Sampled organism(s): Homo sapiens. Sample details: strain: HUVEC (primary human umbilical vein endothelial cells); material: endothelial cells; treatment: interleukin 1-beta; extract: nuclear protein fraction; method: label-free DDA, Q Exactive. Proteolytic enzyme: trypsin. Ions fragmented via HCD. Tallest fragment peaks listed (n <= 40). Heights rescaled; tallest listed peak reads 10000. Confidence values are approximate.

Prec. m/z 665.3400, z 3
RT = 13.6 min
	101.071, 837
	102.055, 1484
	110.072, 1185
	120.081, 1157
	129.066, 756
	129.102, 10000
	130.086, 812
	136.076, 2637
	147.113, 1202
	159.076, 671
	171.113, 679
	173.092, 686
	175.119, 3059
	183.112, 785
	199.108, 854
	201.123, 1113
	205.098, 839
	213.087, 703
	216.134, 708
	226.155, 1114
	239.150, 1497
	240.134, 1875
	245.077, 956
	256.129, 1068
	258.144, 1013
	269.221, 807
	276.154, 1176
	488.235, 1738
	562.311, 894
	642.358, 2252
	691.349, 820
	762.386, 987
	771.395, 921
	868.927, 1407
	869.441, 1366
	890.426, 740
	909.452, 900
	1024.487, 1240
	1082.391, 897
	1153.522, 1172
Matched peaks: 175.119 [y(1)+ +R], 562.311 [y(4)+ +VC(cam)K], 691.349 [y(5)+ +E], 762.386 [y(6)+ +A], 909.452 [y(7)+ +F], 1024.487 [y(8)+ +D], 1153.522 [y(9)+ +E], 868.927 [y(15)++], 258.144 [b(2)+ +KQ(deam)], 240.134 [b(2)-H2O+], 256.129 [int PTG], 102.055 [imm E], 120.081 [imm F]
Top hit: KQ(deam)PTGLSKEDFAEVC(cam)KR - fair, 80%; KQPTGLSKEDFAEVC(cam)KR with an M+1 precursor - speculative, 20%
The 1 Da shift has two readings: isotope or deamidation.
Species: Homo sapiens